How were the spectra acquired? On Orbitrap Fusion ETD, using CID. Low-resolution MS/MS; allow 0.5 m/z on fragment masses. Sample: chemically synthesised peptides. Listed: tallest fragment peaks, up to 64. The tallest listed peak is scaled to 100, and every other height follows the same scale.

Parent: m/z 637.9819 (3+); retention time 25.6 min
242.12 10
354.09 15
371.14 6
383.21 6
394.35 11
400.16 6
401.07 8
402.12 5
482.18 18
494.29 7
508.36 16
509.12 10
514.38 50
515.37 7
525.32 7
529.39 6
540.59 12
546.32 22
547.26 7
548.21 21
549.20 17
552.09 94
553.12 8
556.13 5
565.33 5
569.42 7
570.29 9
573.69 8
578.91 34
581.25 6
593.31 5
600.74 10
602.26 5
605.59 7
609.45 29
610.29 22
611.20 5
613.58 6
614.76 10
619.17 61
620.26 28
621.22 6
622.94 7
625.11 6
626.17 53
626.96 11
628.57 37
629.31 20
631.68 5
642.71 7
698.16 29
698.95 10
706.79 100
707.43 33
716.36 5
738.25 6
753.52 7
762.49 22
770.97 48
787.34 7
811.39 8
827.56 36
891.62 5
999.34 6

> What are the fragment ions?
569.42	y4
716.36	y5
787.34	y6
394.35	y6^2
578.91	y9^2
706.79	y11^2
770.97	y12^2
514.38	y12^3
827.56	y13^2
552.09	y13^3
354.09	b3-H2O
482.18	b4-H2O
738.25	b6-H2O

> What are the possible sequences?
1. EELQQQQQLAFQEHR - 99%

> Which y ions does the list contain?
y4, y5, y6, y9, y11, y12 and y13.

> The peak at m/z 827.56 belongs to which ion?
m/z 827.56 corresponds to y13^2, i.e. the last 13 residues (LQQQQQLAFQEHR), charge 2+.

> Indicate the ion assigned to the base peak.
The peak at m/z 706.79 is y11^2: the last 11 residues (QQQQLAFQEHR), charge 2+.